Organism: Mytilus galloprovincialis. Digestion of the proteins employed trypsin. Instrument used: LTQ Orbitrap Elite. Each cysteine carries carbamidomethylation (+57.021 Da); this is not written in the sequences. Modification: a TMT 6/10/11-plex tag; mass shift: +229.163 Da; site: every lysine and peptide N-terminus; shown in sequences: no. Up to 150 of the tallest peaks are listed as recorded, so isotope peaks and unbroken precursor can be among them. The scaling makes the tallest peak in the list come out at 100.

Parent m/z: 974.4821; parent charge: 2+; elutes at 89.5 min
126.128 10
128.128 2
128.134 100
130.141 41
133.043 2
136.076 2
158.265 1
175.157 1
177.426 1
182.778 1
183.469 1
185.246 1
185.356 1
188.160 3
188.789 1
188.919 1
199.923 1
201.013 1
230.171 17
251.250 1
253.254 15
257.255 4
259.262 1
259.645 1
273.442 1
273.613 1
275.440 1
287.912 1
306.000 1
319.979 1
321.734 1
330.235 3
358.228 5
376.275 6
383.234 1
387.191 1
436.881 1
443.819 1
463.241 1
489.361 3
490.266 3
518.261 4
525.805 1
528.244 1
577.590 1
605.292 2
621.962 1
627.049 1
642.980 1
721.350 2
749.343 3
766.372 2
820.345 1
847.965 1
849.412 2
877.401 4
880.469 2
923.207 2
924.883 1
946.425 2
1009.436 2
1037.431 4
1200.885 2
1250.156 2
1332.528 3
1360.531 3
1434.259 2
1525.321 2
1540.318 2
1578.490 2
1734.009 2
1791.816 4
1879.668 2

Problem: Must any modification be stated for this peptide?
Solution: None.

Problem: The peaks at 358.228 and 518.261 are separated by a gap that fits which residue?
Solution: Measured gap 160.033 versus residue mass 160.031: a match to cysteine (C) with carbamidomethylation.

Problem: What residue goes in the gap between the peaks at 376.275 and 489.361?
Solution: A residue mass of 113.084, that of leucine or isoleucine (L/I), matches the observed gap of 113.086.

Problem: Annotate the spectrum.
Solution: y1+ = 376.275, y2+ = 489.361, b1+ = 358.228, b2+ = 518.261, b3+ = 605.292, b5+ = 749.343, b6+ = 877.401, b7+ = 1037.431, b9+ = 1360.531, a1+ = 330.235, a2+ = 490.266, a5+ = 721.350, a6+ = 849.412, a7+ = 1009.436, a9+ = 1332.528, Imm-C(cam) = 133.043, Imm-Y = 136.076, cleaved tag = 230.171, reporter = 126.128, reporter = 128.128, reporter = 128.134, reporter = 130.141

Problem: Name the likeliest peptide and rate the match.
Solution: QCSGSQCYCVLK - 99%

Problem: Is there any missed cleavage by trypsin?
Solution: No missed cleavages.

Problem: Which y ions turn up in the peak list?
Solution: y1 and y2.

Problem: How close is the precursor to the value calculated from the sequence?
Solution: Error +4.0 ppm vs. calculated m/z 974.4782.